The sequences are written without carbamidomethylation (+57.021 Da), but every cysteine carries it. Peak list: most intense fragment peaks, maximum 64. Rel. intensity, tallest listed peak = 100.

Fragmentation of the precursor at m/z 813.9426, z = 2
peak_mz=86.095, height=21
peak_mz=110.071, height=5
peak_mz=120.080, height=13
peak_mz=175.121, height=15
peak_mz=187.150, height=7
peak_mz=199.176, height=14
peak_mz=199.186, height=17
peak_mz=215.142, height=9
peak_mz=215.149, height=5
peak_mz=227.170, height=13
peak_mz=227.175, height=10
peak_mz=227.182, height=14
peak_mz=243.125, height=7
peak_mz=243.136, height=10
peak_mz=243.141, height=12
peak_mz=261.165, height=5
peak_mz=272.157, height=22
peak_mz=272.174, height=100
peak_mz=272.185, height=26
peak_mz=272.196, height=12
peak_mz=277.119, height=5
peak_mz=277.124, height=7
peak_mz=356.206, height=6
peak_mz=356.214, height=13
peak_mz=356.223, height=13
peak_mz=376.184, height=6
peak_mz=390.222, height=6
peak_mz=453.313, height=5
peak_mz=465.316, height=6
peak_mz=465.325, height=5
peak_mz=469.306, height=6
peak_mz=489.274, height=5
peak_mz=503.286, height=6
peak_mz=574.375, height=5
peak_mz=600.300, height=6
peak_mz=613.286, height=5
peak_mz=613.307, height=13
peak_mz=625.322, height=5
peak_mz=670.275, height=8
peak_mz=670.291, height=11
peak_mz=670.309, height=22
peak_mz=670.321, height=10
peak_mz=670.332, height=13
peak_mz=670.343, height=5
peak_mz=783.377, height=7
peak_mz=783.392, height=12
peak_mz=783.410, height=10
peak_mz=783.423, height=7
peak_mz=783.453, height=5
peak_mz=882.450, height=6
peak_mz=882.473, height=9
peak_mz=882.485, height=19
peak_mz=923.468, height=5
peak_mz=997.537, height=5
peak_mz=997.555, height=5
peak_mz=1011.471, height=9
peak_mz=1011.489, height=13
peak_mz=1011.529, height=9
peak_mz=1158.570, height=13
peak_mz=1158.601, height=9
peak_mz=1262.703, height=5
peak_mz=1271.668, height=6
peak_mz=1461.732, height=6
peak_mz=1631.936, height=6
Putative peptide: LLELFEVIGPEDPR
Confidence: 0.99
PTMs: none; Error: +2.6 ppm; Backbone bonds with an ion: 10 of 13; Order taken from the database: P10-D12
Interpreted peaks:
86.10 immonium L/I
120.08 immonium F
175.12 y1+
227.18 b2+
272.17 y2+
356.21 b3+
469.31 b4+
489.27 internal-LFEV
503.29 internal-LELF
613.29 y5+
670.32 y6+
783.39 y7+
882.47 y8+
1011.53 y9+
1158.57 y10+
1271.67 y11+

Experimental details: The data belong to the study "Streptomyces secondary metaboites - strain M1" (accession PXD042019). The sample under study is from Streptomyces globisporus. Mycelium sonicated in ammonium bicarbonate, TCA/acetone precipitation, reduction, alkylation, trypsin/Lys-C digestion; microflow C18 LC (90 min gradient) on TripleTOF 5600, positive ESI, data-dependent acquisition. Conditions of this sample: strain: M1 (rhizosphere isolate); material: mycelium (intracellular proteins); time: 3 days; extract: tryptic/Lys-C peptides of TCA-precipitated protein. The protein sample was treated with trypsin for digestion. Analysis was carried out on TripleTOF 5600.